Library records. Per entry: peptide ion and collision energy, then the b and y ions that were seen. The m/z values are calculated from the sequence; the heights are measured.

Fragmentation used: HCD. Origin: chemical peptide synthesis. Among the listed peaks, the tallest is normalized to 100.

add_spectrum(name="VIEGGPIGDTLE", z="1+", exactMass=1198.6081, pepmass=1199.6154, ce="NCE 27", mz_values=[213.160,261.145,342.202,399.224,456.245,477.219,534.241,553.298,647.325,666.382,723.404,744.377,801.399,838.430,858.420,939.478,987.463,1052.562,1100.547], intensity_values=[5,2,3,3,17,2,10,35,2,60,20,100,44,38,39,38,32,26,4], label=["b2","y2","b3","b4","b5","y4","y5","b6","y6","b7","b8","y7","y8","b9","y9","b10","y10","b11","y11"])

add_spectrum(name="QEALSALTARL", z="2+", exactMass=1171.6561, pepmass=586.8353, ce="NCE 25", mz_values=[132.102,258.108,288.203,329.146,359.240,366.224,422.766,442.230,458.285,460.288,521.288,529.262,573.372,644.409,731.441,844.525,915.562,1041.569,1044.605], intensity_values=[10,24,4,19,9,1,3,9,2,30,17,2,39,40,100,23,47,3,4], label=["y1","b2","y2","b3","y3","y7++","y8++","b4","y9++","y4","b10++","b5","y5","y6","y7","y8","y9","b10","y10"])

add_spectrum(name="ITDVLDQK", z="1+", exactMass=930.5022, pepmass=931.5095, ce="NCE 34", mz_values=[147.113,215.139,275.171,330.166,390.198,429.234,503.282,542.318,602.351,657.345,717.378,785.404,818.425], intensity_values=[10,16,54,100,66,74,55,14,30,18,16,5,11], label=["y1","b2","y2","b3","y3","b4","y4","b5","y5","b6","y6","b7","y7"])

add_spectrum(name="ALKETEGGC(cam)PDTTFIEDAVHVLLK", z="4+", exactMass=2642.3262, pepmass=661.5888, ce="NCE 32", mz_values=[147.113,185.128,260.197,305.208,313.223,373.281,390.261,393.703,442.266,447.774,472.349,473.719,512.295,543.314,566.642,568.837,579.758,609.408,619.985,642.372,672.356,692.895,708.477,729.378,743.419,779.514,786.399,800.933,849.459,894.541,946.430,1023.583,1136.667,1158.510,1283.736,1384.783], intensity_values=[21,26,13,6,4,20,5,5,5,4,14,3,11,10,47,13,4,26,6,16,22,13,15,10,17,15,32,10,100,32,19,60,38,3,22,9], label=["y1","b2","y2","y5++","b3","y3","y7++","b8++","b4","y8++","y4","b9++","y9++","b5","y15+++","y10++","b11++","y5","y16+++","y11++","b6","y12++","y6","b7","y13++","y7","b8","y14++","y15++","y8","b9","y9","y10","b11","y11","y12"])

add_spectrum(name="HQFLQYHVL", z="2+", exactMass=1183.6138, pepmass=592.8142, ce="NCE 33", mz_values=[132.102,231.170,266.125,327.672,368.229,413.193,477.733,524.285,526.277,527.267,531.293,654.336,659.351,817.399,919.504,954.458,1047.562], intensity_values=[2,6,42,4,20,13,49,1,16,10,10,46,4,100,12,6,6], label=["y1","y2","b2","b5++","y3","b3","b7++","y8++","b4","b8++","y4","b5","y5","b6","y7","b7","y8"])

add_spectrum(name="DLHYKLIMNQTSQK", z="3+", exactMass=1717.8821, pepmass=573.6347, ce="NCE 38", mz_values=[147.113,229.118,275.171,362.203,366.177,385.713,463.251,529.241,591.310,628.826,657.336,677.363,705.353,770.420,836.393,883.504,1014.544,1062.561,1190.656], intensity_values=[77,5,15,36,100,10,43,30,22,3,30,3,44,28,54,14,4,10,5], label=["y1","b2","y2","y3","b3","b6++","y4","b4","y5","b10++","b5","y11++","y6","b6","y7","b7","b8","y9","y10"])

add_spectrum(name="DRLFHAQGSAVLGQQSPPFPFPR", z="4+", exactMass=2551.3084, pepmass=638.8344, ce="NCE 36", mz_values=[175.119,258.650,272.135,272.172,332.184,335.177,370.696,380.711,385.219,419.240,429.237,434.725,463.236,506.752,516.293,532.288,542.270,591.804,648.346,663.361,669.347,676.857,685.864,740.384,740.886,760.414,804.916,857.467,868.442,925.464,944.499,1012.496,1067.545,1072.557,1083.533,1084.555,1182.601,1295.686,1352.707,1480.766], intensity_values=[9,6,3,12,3,11,4,8,2,3,65,16,15,33,53,9,100,73,17,15,15,10,4,16,5,69,3,89,6,2,29,2,2,7,12,8,11,4,6,2], label=["y1","y4++","b2","y2","y5++","b5++","b6++","y6++","b3","y3","y7++","b7++","b8++","b9++","y4","b4","b10++","b11++","b12++","y5","b5","b13++","y12++","b6","b14++","y6","b15++","y7","b7","b8","y8","b9","b20++","y9","b10","y20++","b11","b12","b13","b14"])

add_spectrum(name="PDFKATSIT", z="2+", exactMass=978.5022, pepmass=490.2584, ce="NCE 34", mz_values=[120.066,213.087,233.150,374.187,488.250,559.287,620.361,660.335,747.367,767.430,860.451,882.457], intensity_values=[100,39,8,3,14,11,11,6,29,7,8,9], label=["y1","b2","y2","b7++","b4","b5","y6","b6","b7","y7","b8","y8"])

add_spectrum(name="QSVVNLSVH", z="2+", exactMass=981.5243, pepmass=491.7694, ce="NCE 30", mz_values=[156.077,216.098,228.134,255.145,315.166,334.690,342.177,384.224,414.235,455.261,569.304,668.373,767.441,854.473], intensity_values=[100,18,5,23,9,5,33,3,3,28,76,44,20,12], label=["y1","b2","y4++","y2","b3","y6++","y3","y7++","b4","y4","y5","y6","y7","y8"])

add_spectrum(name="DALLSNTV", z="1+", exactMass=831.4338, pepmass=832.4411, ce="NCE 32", mz_values=[118.086,187.071,219.134,300.155,333.177,413.239,420.209,500.271,533.293,614.314,715.362], intensity_values=[2,38,12,100,2,14,2,5,1,1,2], label=["y1","b2","y2","b3","y3","b4","y4","b5","y5","b6","b7"])

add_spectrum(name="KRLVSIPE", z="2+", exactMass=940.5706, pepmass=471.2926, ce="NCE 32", mz_values=[148.060,245.113,285.203,349.240,497.356,584.388,697.472], intensity_values=[2,100,1,1,2,10,45], label=["y1","y2","b2","b6++","b4","b5","b6"])

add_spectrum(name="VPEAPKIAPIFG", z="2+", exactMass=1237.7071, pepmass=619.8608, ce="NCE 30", mz_values=[197.128,223.108,326.171,397.208,403.742,433.245,452.269,504.282,508.811,570.327,582.345,735.440,806.477,842.513,903.530,913.551,1016.614,1042.593,1139.646], intensity_values=[16,100,12,18,3,15,35,8,20,56,17,7,27,23,3,10,62,11,5], label=["b2","y2","b3","b4","b8++","y4","b9++","y5","b10++","y11++","b11++","b7","b8","y8","b9","y9","b10","y10","y11"])

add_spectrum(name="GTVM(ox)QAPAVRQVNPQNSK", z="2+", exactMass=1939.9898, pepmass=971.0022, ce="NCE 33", mz_values=[147.113,159.076,234.145,258.145,348.188,405.180,476.246,533.239,573.299,604.276,669.368,684.856,687.342,704.886,768.916,842.433,854.433,891.968,1027.535,1070.570,1169.639,1240.676,1254.662,1337.728,1368.705,1408.766,1536.824,1593.817], intensity_values=[2,3,13,7,39,10,4,7,100,14,19,3,22,9,7,16,3,2,4,16,3,4,14,87,46,26,7,8], label=["y1","b2","y2","b3","y3","b4","y4","b5","y5","b6","y12++","b13++","y6","y13++","y14++","y15++","b16++","y16++","b10","y9","y10","y11","b12","y12","b13","y13","y14","b15"])

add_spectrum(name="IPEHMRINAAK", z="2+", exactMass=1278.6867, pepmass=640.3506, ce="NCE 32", mz_values=[147.113,211.144,218.150,289.187,340.187,403.230,470.761,477.246,496.261,531.779,535.282,567.298,583.809,672.415,803.456,940.515,991.514,1062.551,1069.557,1133.588,1166.610], intensity_values=[13,4,6,3,2,2,15,2,5,12,6,9,100,4,8,10,2,4,9,6,6], label=["y1","b2","y2","y3","b3","y4","y8++","b4","b8++","b9++","y9++","b10++","y10++","y6","y7","y8","b8","b9","y9","b10","y10"])